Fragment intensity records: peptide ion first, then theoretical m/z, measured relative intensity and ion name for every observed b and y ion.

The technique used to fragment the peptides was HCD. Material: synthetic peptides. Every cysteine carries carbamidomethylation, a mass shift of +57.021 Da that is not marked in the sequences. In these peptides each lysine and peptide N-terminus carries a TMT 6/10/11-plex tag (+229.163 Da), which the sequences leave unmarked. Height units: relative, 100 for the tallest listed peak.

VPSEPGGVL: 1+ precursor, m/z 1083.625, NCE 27
329.24 52 = b1
426.29 3 = b2
442.27 41 = y5
513.32 6 = b3
571.31 3 = y6
642.37 85 = b4
739.42 2 = b5
755.39 100 = y8
796.44 4 = b6
853.46 7 = b7
952.53 24 = b8

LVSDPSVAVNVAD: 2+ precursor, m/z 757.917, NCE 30
134.04 2 = y1
205.08 7 = y2
304.15 7 = y3
343.25 9 = b1
418.19 7 = y4
442.32 9 = b2
529.35 7 = b3
644.38 82 = b4
741.43 5 = b5
828.47 55 = b6
927.53 70 = b7
998.57 100 = b8
1097.64 41 = b9
1211.68 18 = b10

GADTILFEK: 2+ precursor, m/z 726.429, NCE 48
287.19 19 = b1
358.23 12 = b2
376.28 28 = y1
473.26 100 = b3
505.32 13 = y2
574.30 55 = b4
652.39 12 = y3
687.39 27 = b5
765.47 8 = y4
800.47 15 = b6
878.55 2 = y5
947.54 3 = b7
979.60 2 = y6

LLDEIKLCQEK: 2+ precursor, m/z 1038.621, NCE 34
343.25 46 = b1
376.28 66 = y1
456.34 30 = b2
505.32 17 = y2
571.37 100 = b3
585.88 7 = b6++
632.38 21 = y6++
633.38 16 = y3
642.42 3 = b7++
688.92 29 = y7++
700.41 39 = b4
722.44 6 = b8++
753.44 99 = y8++
786.47 11 = b9++
793.41 43 = y4
810.96 17 = y9++
813.49 24 = b5
850.99 20 = b10++
867.50 23 = y10++
906.49 38 = y5
1170.75 28 = b6
1263.75 21 = y6
1283.83 18 = b7
1376.83 10 = y7
1443.86 5 = b8
1505.88 19 = y8
1620.90 7 = y9
1700.97 5 = b10
1733.99 7 = y10

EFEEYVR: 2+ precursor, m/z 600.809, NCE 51
175.12 100 = y1
274.19 10 = y2
359.21 83 = b1
437.25 16 = y3
506.28 57 = b2
566.29 11 = y4
635.32 80 = b3
695.34 3 = y5
764.37 30 = b4
842.40 4 = y6

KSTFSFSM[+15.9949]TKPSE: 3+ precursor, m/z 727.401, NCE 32
148.06 4 = y1
235.09 14 = y2
294.22 10 = b1++
332.15 82 = y3
337.73 6 = b2++
388.26 39 = b3++
461.79 45 = b4++
505.31 100 = b5++
578.84 65 = b6++
587.43 8 = b1
622.36 67 = b7++
689.40 53 = y4
695.88 16 = b8++
746.40 10 = b9++
775.51 6 = b3
790.45 33 = y5
922.58 6 = b4
925.03 14 = b10++
937.49 4 = y6
1009.61 12 = b5
1024.52 12 = y7
1156.68 6 = b6
1171.59 4 = y8
1243.71 6 = b7
1258.62 4 = y9

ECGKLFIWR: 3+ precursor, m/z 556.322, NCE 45
175.12 100 = y1
359.21 24 = b1
361.20 19 = y2
467.27 73 = b4++
474.28 10 = y3
519.24 11 = b2
523.81 53 = b5++
574.86 3 = y7++
576.26 9 = b3
597.34 35 = b6++
621.35 13 = y4
653.88 3 = b7++
654.88 6 = y8++
734.43 11 = y5
746.92 4 = b8++
1148.71 3 = y7

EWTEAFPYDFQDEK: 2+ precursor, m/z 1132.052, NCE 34
359.21 56 = b1
376.28 48 = y1
505.32 69 = y2
545.29 32 = b2
620.35 18 = y3
646.34 25 = b3
748.40 11 = y4
775.38 74 = b4
846.42 96 = b5
895.47 63 = y5
993.49 95 = b6
1010.50 15 = y6
1270.62 100 = y8
1368.63 23 = b9
1417.68 29 = y9
1488.72 19 = y10

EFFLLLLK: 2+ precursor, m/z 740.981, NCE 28
359.21 77 = b1
376.28 100 = y1
489.36 84 = y2
506.28 46 = b2
602.44 73 = y3
653.35 59 = b3
715.53 68 = y4
766.43 67 = b4
828.61 36 = y5
879.52 69 = b5
975.68 24 = y6
992.60 48 = b6
1105.69 19 = b7
1122.75 30 = y7

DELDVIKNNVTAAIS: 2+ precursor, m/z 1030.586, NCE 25
345.20 4 = b1
474.24 2 = b2
587.32 1 = b3
636.38 1 = b7++
693.41 2 = b8++
702.35 10 = b4
750.43 3 = b9++
799.96 17 = b10++
801.42 3 = b5
850.49 12 = b11++
886.00 21 = b12++
914.50 4 = b6
921.52 55 = b13++
978.06 100 = b14++
1146.67 2 = y9
1259.75 2 = y10
1271.76 1 = b7
1358.82 4 = y11

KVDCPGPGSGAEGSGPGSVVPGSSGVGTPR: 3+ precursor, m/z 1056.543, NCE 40
175.12 6 = y1
272.17 12 = y2
294.22 3 = b1++
343.75 2 = b2++
373.22 1 = y3
401.27 51 = b3++
430.24 5 = y4
457.74 3 = y10++
481.28 13 = b4++
529.31 3 = y5
529.81 6 = b5++
558.32 23 = b6++
586.33 6 = y6
587.43 23 = b1
606.84 3 = b7++
635.35 10 = b8++
673.36 6 = y7
678.87 9 = b9++
686.50 8 = b2
707.38 16 = b10++
742.90 10 = b11++
760.39 5 = y8
801.52 58 = b3
807.42 9 = b12++
817.42 13 = y9
835.93 5 = b13++
879.45 7 = b14++
907.96 4 = b15++
914.47 100 = y10
961.55 19 = b4
985.00 1 = b17++
1013.54 25 = y11
1028.51 2 = b18++
1058.61 3 = b5
1112.61 11 = y12
1115.63 19 = b6
1199.64 8 = y13
1256.66 6 = y14
1269.70 4 = b8
1353.71 13 = y15
1356.73 3 = b9
1410.73 11 = y16
1413.76 3 = b10
1484.79 3 = b11
1497.77 4 = y17
1554.79 9 = y18
1613.84 2 = b12
1670.86 1 = b13
1683.83 3 = y19
1811.89 2 = y21
1814.91 1 = b15